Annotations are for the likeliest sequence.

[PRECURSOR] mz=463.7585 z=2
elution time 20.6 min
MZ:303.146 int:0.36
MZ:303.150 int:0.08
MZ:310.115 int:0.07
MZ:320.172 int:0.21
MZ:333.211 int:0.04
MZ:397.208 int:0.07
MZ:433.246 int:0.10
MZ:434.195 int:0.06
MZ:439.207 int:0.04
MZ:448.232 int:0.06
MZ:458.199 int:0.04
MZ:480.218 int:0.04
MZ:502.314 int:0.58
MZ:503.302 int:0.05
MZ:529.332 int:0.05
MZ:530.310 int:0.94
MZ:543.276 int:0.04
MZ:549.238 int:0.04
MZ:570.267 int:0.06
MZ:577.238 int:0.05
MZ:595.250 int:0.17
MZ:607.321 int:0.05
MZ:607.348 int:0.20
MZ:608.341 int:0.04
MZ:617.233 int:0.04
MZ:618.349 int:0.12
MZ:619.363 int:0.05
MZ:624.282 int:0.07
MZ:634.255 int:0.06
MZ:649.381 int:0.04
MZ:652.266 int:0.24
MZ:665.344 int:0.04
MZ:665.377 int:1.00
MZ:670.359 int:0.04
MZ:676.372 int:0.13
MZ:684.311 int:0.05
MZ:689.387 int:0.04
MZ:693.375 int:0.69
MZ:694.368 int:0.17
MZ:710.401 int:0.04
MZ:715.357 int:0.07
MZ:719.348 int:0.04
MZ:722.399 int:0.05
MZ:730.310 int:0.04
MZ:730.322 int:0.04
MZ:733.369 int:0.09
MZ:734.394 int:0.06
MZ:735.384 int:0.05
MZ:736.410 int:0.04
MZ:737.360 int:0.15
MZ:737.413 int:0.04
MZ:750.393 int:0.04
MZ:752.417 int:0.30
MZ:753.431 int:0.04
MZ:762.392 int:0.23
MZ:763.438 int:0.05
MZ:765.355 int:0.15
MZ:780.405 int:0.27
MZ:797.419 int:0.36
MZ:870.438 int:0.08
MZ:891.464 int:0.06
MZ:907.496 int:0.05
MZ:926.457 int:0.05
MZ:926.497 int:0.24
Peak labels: 397.208 y3 +YSK, 607.348 y5 +PI, 763.438 y6 +R, 320.172 b2 +YR, 530.310 b4 +PI, 693.375 b5 +Y, 780.405 b6 +S, 303.146 b2-NH3, 762.392 b6-H2O, 502.314 a4, 665.377 a5
Best candidate: YRPIYSK (confidence 98%)
PTMs: none
Theoretical neutral mass: 925.5022 Da
Mass error: +0.3 ppm
Explained intensity: 52%
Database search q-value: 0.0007
Taxon: Chryseobacterium nematophagum
Residues whose order the peaks leave open: P3-I4

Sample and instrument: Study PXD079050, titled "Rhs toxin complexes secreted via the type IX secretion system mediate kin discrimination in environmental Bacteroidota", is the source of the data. Sample organism: Chryseobacterium nematophagum. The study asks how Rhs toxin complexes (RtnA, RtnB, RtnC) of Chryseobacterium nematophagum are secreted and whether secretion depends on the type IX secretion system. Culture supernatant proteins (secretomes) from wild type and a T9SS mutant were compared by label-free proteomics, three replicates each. Conditions of this sample: material: culture supernatant (secreted proteins); time: overnight culture; extract: TCA precipitation. The proteins were cleaved with trypsin. MS used: timsTOF HT.